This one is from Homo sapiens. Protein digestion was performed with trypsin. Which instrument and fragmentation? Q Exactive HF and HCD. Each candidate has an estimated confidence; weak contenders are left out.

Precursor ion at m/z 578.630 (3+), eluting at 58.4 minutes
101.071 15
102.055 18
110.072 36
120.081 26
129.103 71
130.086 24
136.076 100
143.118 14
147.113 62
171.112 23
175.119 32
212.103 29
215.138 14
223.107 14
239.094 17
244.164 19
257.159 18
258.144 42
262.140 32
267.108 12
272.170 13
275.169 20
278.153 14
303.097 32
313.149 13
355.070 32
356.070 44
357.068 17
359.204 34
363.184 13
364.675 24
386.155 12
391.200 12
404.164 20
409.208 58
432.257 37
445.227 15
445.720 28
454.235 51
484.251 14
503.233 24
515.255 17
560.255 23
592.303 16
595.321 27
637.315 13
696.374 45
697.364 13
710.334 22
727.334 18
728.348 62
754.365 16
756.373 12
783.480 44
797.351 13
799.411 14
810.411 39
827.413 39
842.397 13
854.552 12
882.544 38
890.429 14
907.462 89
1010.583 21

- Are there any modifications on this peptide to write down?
  Modifications to report: none.

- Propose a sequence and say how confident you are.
  EHHVGPAVPNTYAVSR
Assignment confidence: 99%

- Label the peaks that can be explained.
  {"a1": 102.06, "Imm-H": 110.07, "Imm-Y": 136.08, "internal AV-28": 143.12, "internal AV": 171.11, "y1": 175.12, "internal PN": 212.10, "internal AVS": 258.14, "b2": 267.11, "internal PNT": 313.15, "b7^2+": 364.68, "b3-18": 386.16, "b3": 404.16, "y4": 432.26, "y8-18^2+": 445.23, "y8-17^2+": 445.72, "y8^2+": 454.24, "b4": 503.23, "b5": 560.26, "y5": 595.32, "y6": 696.37, "b7-18": 710.33, "b7": 728.35, "y7": 810.41, "b8": 827.41, "y8-17": 890.43, "y8": 907.46}

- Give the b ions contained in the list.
  b2, b3, b4, b5, b7 and b8.

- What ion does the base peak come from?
  You are looking at Imm-Y at m/z 136.076, which corresponds to the immonium ion of tyrosine.

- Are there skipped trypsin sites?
  It has none.

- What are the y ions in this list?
  y1, y4, y5, y6, y7 and y8.